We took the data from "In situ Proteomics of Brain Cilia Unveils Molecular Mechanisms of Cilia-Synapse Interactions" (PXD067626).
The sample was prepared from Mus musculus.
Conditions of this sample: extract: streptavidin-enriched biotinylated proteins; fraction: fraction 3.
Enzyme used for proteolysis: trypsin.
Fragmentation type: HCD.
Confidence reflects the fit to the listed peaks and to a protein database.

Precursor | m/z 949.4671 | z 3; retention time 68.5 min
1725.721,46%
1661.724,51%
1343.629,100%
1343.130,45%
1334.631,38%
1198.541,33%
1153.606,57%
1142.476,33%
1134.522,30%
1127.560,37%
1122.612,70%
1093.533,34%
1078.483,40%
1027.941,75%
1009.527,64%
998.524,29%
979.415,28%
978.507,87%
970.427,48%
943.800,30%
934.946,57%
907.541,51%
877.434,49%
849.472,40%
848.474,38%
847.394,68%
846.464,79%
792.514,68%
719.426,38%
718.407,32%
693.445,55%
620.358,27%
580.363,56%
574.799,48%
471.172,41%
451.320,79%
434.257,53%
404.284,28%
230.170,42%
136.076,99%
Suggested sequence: (+304.21)-ESVVSGDDRAEEDMDDVLEK(+304.21)
Certainty: 0.99
Precursor mass error: +0.4 ppm; Bonds covered: 11 of 19; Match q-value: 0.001; Protein match: Microtubule-associated protein 1B (Map1b, P14873); Protein positions: 988-1007; Taxon: Mus musculus; Stretches of unproven order: S2-V3, S5-D7, R9-D13, M14-D15
Fragment matches:
- 434.257: b1
- 451.320: y1
- 580.363: y2
- 620.358: b3
- 693.445: y3
- 719.426: b4
- 792.514: y4
- 847.394: b13²⁺
- 877.434: y12²⁺
- 907.541: y5
- 934.946: y13²⁺
- 943.800: prec-NH3³⁺
- 970.427: b15²⁺
- 978.507: b7
- 1027.941: b16²⁺
- 1093.533: b8
- 1153.606: y7
- 1198.541: b19²⁺